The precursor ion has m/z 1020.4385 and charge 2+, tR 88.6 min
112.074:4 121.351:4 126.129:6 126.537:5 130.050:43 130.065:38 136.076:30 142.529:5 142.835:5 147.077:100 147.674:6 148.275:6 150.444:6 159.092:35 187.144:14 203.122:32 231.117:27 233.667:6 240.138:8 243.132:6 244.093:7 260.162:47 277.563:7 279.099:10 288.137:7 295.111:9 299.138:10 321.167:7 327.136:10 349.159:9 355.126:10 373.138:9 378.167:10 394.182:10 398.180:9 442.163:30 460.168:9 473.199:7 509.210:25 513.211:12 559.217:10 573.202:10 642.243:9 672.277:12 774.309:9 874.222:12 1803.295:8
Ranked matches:
1) MVYDYYASGAEDQWTLQ (0.90)
Modifications: none; Calculated monoisotopic mass: 2038.8619 Da; Bonds covered: 6 of 16; Cleavage: one end was not made by the enzyme; Order not shown by the fragments: M1-V2, Y6-T15
Peak annotations: 130.050 [y1-NH3+] | 136.076 [immonium Y] | 147.077 [y1+] | 159.092 [immonium W] | 203.122 [a2+] | 231.117 [b2+] | 243.132 [y2-NH3+] | 244.093 [internal-DQ] | 260.162 [y2+] | 279.099 [internal-YD] | 288.137 [internal-WT] | 327.136 [internal-YY] | 355.126 [internal-EDQ-H2O] | 373.138 [internal-EDQ] | 378.167 [internal-VYD] | 394.182 [b3+] | 442.163 [internal-YDY] | 509.210 [b4+] | 559.217 [internal-EDQW] | 672.277 [b5+]

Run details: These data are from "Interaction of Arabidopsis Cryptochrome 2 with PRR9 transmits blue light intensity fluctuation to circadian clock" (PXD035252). Species sampled: Arabidopsis thaliana. Sample conditions: genotype: PRR9:PRR9-GFP transgenic; material: seedlings; treatment: blue light 40 µmol m-2 s-1; time: 5 h blue light from ZT0 (ZT5); medium: MS medium with 3% sucrose; extract: GFP-Trap immunoprecipitation of PRR9-GFP, on-bead trypsin digest. Digestion was done with trypsin. Fragmentation was carried out by HCD, with Orbitrap Fusion Lumos as the instrument.